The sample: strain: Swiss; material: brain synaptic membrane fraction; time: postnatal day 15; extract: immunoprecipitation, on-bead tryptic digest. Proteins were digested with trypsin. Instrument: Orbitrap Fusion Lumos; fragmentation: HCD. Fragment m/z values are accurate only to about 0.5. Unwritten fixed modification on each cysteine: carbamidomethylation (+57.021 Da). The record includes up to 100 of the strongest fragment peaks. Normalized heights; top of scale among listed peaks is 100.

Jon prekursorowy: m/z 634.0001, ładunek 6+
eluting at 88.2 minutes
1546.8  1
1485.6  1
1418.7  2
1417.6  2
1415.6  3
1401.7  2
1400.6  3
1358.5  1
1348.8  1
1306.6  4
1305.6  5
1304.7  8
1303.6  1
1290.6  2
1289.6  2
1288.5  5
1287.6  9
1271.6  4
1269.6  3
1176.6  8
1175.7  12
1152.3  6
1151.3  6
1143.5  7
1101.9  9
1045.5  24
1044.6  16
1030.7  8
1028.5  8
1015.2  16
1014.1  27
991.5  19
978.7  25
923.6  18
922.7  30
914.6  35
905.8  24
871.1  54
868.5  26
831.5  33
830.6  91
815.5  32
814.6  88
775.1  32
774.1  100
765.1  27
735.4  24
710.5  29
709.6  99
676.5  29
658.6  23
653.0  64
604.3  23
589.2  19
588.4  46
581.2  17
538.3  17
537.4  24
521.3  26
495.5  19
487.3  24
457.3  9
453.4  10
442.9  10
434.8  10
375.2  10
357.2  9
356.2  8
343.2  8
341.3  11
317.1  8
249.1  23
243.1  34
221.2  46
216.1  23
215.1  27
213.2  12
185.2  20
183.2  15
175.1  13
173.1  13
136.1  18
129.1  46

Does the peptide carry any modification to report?
Nope.

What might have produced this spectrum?
IVKPNGEKPDEFESGISQALLELEMNSDLKAQLR
Posterior probability: 0.99
Alternatives: none close

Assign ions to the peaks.
* 175.1 = y1
* 487.3 = y4
* 1044.6 = y9
* 1175.7 = y10
* 588.4 = y10^2+
* 1304.7 = y11
* 1417.6 = y12
* 709.6 = y12^2+
* 1546.8 = y13
* 774.1 = y13^2+
* 830.6 = y14^2+
* 922.7 = y16^2+
* 213.2 = b2
* 341.3 = b3
* 814.6 = b15^2+
* 871.1 = b16^2+
* 914.6 = b17^2+
* 1014.1 = b19^2+
* 676.5 = b19^3+
* 185.2 = a2
* 604.3 = b11^2+ or b17-H2O^3+
* 653.0 = b18^3+ or y11^2+
* 978.7 = b18^2+ or y26^3+
* 1287.6 = y11-NH3 or y23-H2O^2+
* 1176.6 = y10 M+1
* 1305.6 = y11 M+1

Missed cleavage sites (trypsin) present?
Cleavage was missed after K30, for a total of 1.

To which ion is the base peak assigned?
That peak, m/z 774.1, is y13^2+: the last 13 residues (ELEMNSDLKAQLR), charge 2+.